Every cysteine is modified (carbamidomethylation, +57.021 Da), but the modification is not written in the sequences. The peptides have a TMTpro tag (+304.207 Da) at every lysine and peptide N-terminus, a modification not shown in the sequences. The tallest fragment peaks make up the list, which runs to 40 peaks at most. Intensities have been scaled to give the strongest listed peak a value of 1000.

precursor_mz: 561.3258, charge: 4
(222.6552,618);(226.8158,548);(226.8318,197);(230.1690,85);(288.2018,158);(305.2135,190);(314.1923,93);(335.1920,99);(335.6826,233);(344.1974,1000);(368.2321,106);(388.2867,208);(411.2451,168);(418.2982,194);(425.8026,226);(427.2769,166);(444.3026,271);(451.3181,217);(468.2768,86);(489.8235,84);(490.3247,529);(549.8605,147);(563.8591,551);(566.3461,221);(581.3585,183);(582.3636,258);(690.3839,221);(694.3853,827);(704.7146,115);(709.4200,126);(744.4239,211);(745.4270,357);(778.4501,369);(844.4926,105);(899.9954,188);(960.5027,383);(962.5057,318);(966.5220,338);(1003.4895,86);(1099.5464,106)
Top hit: IKEFLSNDQDIRR (99%)
Explained intensity: 48%
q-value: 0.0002
Source protein: Polyhydroxyalkanoic acid system protein (Bd3312, Q6MI58)
Residues whose order the peaks leave open: S6-D8, Q9-D10, I11-R13
Labelled peaks:
222.66 y3++
305.21 cleaved tag
314.19 y2-NH3
335.19 y5-H2O++
335.68 y5-NH3++
344.20 y5++
418.30 b1
425.80 b2++
427.28 y3-NH3
444.30 y3
490.32 b3++
563.86 b4++
709.42 KEF internal
778.45 b8++
900.00 b10++
1003.49 y8
1099.55 y9-NH3

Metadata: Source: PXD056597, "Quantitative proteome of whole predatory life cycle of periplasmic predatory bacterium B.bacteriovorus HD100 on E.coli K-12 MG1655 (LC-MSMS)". The analysed material came from Bdellovibrio bacteriovorus HD100. Recorded for this sample: strain: HD100 and K-12 MG1655; material: cell pellet; genotype: wild type; medium: Ca/HEPES buffer. Protein digestion was performed with trypsin. Which instrument? Orbitrap Fusion Lumos.